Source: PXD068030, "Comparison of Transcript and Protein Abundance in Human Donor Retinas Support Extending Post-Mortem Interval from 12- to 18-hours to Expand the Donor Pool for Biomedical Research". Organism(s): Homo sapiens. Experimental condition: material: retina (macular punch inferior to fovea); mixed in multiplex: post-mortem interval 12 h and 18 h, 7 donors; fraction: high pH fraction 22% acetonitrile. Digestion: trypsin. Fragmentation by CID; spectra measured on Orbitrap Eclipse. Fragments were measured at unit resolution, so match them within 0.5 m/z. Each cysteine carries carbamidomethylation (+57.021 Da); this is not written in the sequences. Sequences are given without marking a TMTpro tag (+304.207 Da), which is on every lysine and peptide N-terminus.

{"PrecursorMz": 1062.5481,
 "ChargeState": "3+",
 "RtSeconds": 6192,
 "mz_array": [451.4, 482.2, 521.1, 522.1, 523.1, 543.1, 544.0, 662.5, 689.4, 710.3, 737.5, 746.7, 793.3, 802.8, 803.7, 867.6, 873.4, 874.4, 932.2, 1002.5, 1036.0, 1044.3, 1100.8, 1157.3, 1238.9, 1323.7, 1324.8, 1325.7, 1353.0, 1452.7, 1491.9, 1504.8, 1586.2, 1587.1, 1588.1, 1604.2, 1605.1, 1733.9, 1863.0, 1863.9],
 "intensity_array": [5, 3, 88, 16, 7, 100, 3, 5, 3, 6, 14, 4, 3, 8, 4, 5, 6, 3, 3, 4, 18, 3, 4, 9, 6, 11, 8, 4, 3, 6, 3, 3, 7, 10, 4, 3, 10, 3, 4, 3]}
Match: N(+0.98)GVISLIDCTLLEEPESTEEEAK (more likely than not)
Precursor neutral mass: 3184.622 Da
Peak identities:
451.4 → y1
1323.7 → y9
662.5 → y9++
1452.7 → y10
689.4 → b4
1002.5 → b7
1491.9 → b11
746.7 → b11++
802.8 → b12++
1733.9 → b13
867.6 → b13++
1863.0 → b14
932.2 → b14++
737.5 → b11-H2O++
1036.0 → b16-H2O++
1324.8 → y9 M+1
1863.9 → b14 M+1